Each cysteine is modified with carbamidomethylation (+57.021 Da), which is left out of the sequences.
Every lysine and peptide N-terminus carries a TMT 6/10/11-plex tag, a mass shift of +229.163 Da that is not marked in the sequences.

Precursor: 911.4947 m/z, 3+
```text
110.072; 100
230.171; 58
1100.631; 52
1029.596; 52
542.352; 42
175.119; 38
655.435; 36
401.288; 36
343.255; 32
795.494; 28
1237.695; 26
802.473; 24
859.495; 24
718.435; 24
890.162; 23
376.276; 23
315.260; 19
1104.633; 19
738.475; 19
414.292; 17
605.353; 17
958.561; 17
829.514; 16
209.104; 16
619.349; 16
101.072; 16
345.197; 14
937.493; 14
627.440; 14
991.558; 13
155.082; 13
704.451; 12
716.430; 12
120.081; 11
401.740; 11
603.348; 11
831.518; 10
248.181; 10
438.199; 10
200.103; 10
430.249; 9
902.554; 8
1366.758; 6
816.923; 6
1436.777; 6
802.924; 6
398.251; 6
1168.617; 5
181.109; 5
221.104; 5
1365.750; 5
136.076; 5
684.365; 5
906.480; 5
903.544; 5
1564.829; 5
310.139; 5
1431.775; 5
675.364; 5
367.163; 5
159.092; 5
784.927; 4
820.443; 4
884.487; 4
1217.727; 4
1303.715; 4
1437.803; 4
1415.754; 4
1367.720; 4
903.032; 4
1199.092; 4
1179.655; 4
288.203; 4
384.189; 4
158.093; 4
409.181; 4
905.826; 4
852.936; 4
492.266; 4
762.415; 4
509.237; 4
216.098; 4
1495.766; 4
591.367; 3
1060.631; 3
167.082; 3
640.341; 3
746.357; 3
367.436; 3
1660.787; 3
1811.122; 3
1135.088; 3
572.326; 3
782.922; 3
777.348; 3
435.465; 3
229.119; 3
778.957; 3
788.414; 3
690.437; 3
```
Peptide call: IAQIM[+15.9949]GPPDQAQHAAEIISDLLR
Confidence: confident
Chemical formula: C116[13C]4H199N32[15N]O37S
Calculated mass: 2731.4530 Da
Explained intensity: 74%
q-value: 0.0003
Protein match: Far upstream element (FUSE) binding protein 1 (FUBP1, I3KPU6)
Organism: Oreochromis niloticus
Observed mass: 2731.462 Da
Stretches of unproven order: P7-D9, S19-D20
Assigned peaks:
175.119 y1
288.203 y2
401.288 y3
603.348 y5
716.430 y6
829.514 y7
958.561 y8
1029.596 y9
1100.631 y10
1237.695 y11
619.349 y11^2+
1365.750 y12
1436.777 y13
1564.829 y14
782.922 y14^2+
937.493 y17^2+
343.255 b1
414.292 b2
542.352 b3
655.435 b4
802.473 b5
859.495 b6
1168.617 b9
1367.720 b11
1495.766 b12
816.923 b13^2+
158.093 y1-17
738.475 b5-64
795.494 b6-64
1104.633 b9-64
1303.715 b11-64
1431.775 b12-64
315.260 a1
627.440 a4
890.162 prec-64^3+
905.826 prec-17^3+
155.082 internal-GP
181.109 internal-HA-28
200.103 internal-AQ
209.104 internal-HA
229.119 internal-DL
310.139 internal-PPD
367.163 internal-GPPD
409.181 internal-HAAE
438.199 internal-PPDQ
509.237 internal-PPDQA
101.072 Q immonium
110.072 H immonium
230.171 intact tag
1366.758 y12 M+1

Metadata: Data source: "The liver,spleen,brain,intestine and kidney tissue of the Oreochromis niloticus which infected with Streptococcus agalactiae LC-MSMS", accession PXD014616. The sample is from Oreochromis niloticus niloticus. The digest was prepared with trypsin. MS2 spectra: HCD, acquired on Q Exactive.